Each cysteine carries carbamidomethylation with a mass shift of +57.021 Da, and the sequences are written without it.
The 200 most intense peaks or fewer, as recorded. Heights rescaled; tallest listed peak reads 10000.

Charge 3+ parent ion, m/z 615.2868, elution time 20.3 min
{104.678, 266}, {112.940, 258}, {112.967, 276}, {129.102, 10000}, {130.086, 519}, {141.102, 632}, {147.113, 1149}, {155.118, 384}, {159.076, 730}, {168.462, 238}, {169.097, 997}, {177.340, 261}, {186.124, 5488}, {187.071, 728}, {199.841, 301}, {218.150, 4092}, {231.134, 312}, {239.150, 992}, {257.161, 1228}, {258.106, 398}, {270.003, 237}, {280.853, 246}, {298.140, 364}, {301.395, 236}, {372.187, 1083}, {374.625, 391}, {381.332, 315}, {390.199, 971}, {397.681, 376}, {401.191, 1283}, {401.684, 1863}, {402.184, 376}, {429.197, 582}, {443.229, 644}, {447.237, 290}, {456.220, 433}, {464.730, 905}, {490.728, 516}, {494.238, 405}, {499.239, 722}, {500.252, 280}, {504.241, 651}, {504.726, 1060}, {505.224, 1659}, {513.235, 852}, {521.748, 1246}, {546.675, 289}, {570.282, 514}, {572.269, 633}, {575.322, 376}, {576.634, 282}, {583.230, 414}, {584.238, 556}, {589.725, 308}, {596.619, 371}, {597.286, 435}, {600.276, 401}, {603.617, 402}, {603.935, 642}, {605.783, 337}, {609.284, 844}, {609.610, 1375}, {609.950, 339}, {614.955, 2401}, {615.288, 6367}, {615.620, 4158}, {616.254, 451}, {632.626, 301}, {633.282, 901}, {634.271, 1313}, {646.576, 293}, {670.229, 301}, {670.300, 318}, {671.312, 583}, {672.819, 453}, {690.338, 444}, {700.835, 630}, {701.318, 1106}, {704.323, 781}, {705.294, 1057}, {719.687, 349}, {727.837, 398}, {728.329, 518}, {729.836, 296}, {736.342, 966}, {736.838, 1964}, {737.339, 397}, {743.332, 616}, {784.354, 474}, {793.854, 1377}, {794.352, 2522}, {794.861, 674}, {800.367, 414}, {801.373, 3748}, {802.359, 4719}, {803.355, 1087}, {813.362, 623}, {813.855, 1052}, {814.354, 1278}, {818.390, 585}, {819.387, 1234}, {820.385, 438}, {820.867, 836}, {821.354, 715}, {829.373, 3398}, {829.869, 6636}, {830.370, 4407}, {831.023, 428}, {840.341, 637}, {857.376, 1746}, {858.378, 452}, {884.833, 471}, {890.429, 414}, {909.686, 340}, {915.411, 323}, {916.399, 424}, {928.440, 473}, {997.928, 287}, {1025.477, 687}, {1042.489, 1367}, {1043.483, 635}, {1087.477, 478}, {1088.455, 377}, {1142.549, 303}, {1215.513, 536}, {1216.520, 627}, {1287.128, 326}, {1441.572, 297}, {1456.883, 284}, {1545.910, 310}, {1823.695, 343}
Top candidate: GKADAGKEGNNPAEN(deam)GDAK, probability 99%
Elemental formula: C73H118N24O32
Theoretical neutral mass: 1842.8344 Da
Error: +2.3 ppm
Bond coverage: 15 of 18
Protein's organism: Homo sapiens
Interpreted peaks: 129.10 -> y1-H2O, 130.09 -> y1-NH3, 147.11 -> y1, 159.08 -> AD-CO internal, 169.10 -> b2-NH3, 186.12 -> b2, 187.07 -> AD internal, 218.15 -> y2, 239.15 -> b3-H2O, 257.16 -> b3, 298.14 -> PAE internal, 372.19 -> b4, 390.20 -> y4, 401.68 -> y8^2, 402.18 -> y8^2+i, 443.23 -> b5, 456.22 -> b10-NH3^2, 464.73 -> b10^2, 500.25 -> b6, 505.22 -> y5, 513.24 -> b11-NH3^2, 521.75 -> b11^2, 570.28 -> b12^2, 597.29 -> b13-NH3^2, 605.78 -> b13^2, 609.28 -> precursor-H2O^3, 609.61 -> precursor-NH3^3, 609.95 -> precursor-NH3^3+i, 615.29 -> precursor^3, 615.62 -> precursor^3+i, 634.27 -> y6, 672.82 -> y13^2, 701.32 -> y14^2, 705.29 -> y7, 727.84 -> b15^2, 728.33 -> y15-NH3^2, 736.84 -> y15^2, 737.34 -> y15^2+i, 784.35 -> y8-H2O, 794.35 -> y16^2, 802.36 -> y8, 803.36 -> y8+i, 813.86 -> b17^2, 814.35 -> b17^2+i, 820.87 -> y17-H2O^2, 821.35 -> y17-NH3^2, 829.87 -> y17^2, 830.37 -> y17^2+i, 916.40 -> y9, 928.44 -> b10, 1025.48 -> b11-NH3, 1042.49 -> b11, 1087.48 -> y11, 1216.52 -> y12

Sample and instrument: Sample from Homo sapiens. The proteins were cleaved with trypsin. MS/MS fragmentation: HCD.